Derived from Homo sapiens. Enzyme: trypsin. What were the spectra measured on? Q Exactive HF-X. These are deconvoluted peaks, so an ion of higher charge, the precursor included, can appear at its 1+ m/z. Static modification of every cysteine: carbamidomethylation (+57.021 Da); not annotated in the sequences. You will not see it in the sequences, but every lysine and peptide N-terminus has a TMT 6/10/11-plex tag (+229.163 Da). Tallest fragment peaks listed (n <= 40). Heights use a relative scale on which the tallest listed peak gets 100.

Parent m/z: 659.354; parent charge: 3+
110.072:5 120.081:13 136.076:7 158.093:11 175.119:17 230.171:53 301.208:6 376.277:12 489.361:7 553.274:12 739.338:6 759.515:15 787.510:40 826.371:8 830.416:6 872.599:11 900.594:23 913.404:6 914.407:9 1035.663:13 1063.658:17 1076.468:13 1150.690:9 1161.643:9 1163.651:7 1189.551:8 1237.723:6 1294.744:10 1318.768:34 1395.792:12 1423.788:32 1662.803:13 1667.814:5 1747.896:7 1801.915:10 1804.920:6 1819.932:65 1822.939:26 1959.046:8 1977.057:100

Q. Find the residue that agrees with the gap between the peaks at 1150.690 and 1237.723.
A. The residue mass of serine (S) is 87.032, which matches the gap of 87.033.

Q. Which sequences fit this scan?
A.
#1 AKELYSSGEFSSGR - 99%

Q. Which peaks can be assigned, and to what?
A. 230.171 = intact tag; 787.510 = b3; 1423.788 = b9; 900.594 = b4; 1063.658 = b5; 175.119 = y1; 759.515 = a3; 120.081 = F immonium; 1035.663 = a5; 1076.468 = y10; 553.274 = y5; 1395.792 = a9; 158.093 = y1-NH3; 872.599 = a4; 1294.744 = b8; 1150.690 = b6; 1189.551 = y11; 826.371 = y8; 136.076 = Y immonium; 1237.723 = b7; 913.404 = y9; 301.208 = b1; 739.338 = y7

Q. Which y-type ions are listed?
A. y1, y5, y7, y8, y9, y10 and y11.